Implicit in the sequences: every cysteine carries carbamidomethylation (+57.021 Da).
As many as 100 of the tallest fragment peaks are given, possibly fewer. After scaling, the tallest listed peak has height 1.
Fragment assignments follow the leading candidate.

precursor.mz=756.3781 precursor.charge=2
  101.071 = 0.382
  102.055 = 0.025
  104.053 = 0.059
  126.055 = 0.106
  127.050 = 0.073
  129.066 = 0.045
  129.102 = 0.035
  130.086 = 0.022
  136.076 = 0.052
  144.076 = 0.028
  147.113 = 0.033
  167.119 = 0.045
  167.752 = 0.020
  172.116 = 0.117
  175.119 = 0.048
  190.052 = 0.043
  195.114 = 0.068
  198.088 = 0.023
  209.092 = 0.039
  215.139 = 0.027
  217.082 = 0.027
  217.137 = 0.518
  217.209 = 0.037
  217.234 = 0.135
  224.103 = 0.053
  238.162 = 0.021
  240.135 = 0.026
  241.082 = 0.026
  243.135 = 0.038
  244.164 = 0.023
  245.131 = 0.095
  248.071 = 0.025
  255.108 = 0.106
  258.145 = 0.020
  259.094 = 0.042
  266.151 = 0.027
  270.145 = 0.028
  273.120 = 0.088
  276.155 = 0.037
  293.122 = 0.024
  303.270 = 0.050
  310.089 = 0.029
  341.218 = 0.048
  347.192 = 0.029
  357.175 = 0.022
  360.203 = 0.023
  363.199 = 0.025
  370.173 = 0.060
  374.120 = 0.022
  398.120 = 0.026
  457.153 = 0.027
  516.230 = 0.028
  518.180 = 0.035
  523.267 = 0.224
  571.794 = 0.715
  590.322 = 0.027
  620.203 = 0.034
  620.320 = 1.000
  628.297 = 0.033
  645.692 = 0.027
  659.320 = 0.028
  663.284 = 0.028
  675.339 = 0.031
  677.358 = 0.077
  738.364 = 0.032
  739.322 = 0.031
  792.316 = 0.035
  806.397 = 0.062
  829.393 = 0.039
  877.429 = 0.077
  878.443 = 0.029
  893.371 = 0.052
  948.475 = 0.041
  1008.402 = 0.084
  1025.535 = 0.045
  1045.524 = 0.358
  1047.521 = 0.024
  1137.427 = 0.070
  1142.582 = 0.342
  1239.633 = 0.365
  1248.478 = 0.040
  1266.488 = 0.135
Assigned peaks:
- 175.119: y(1) +R
- 590.322: y(5)
- 677.358: y(6) +S
- 806.397: y(7) +E
- 877.429: y(8) +A
- 948.475: y(9) +A
- 1045.524: y(10) +P
- 523.267: y(10)²⁺
- 1142.582: y(11) +P
- 571.794: y(11)²⁺
- 1239.633: y(12) +P
- 620.320: y(12)²⁺
- 273.120: b(3) +GSQ
- 370.173: b(4) +P
- 675.339: y(13)-H2O²⁺
- 127.050: b(2)-H2O
- 255.108: b(3)-H2O
- 167.119: int PP-CO
- 195.114: int PP
- 217.082: int ES
- 240.135: int PAA
- 266.151: int PPA
- 101.071: imm(Q)
- 102.055: imm(E)
Proposed peptides: {"GSQPPPAAESQSSLR": "firm"}
PTMs: none
Molecular formula: C62H102N20O24
Precursor mass error: +2.7 ppm
Backbone bonds with an ion: 9 of 14
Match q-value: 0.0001
Source protein: Band 4.1-like protein 2 (EPB41L2, O43491)
Taxon: Homo sapiens
Measured neutral mass: 1510.742 Da
Order not fixed by the main ion series: G1-Q3, Q11-L14

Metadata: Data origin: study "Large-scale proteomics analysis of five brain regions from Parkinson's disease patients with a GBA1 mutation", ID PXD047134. Species sampled: Homo sapiens. Sample conditions: material: brain tissue; clinical group: control. For digestion, trypsin was used. The fragmentation method was HCD, and the measurements were made on Q Exactive HF.